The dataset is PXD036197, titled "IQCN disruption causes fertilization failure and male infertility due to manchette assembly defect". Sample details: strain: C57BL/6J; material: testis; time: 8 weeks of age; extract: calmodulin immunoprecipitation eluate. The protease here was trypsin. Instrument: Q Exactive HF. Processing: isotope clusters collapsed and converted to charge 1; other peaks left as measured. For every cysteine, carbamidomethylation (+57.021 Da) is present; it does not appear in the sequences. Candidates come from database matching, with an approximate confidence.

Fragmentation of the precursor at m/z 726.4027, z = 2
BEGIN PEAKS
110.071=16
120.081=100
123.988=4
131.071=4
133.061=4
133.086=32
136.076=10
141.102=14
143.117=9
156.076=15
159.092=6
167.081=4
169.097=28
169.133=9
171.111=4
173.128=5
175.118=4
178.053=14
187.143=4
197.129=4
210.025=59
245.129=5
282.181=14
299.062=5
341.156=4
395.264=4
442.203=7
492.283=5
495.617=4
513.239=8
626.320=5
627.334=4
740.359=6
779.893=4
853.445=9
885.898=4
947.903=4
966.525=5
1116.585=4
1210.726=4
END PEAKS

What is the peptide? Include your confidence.
GLFPAILNLATNAH [almost certain, 99%]

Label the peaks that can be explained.
110.07: immonium H, 120.08: immonium F, 141.10: internal PA-CO, 143.12: a2, 156.08: y1, 169.10: internal PA, 171.11: b2, 282.18: internal PAI, 341.16: y3, 395.26: internal PAIL, 442.20: y4, 513.24: y5, 626.32: y6, 740.36: y7, 853.45: y8, 966.53: y9, 1116.59: y11-H2O

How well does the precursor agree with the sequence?
From the calculated m/z, 726.4039, an error of -1.7 ppm follows.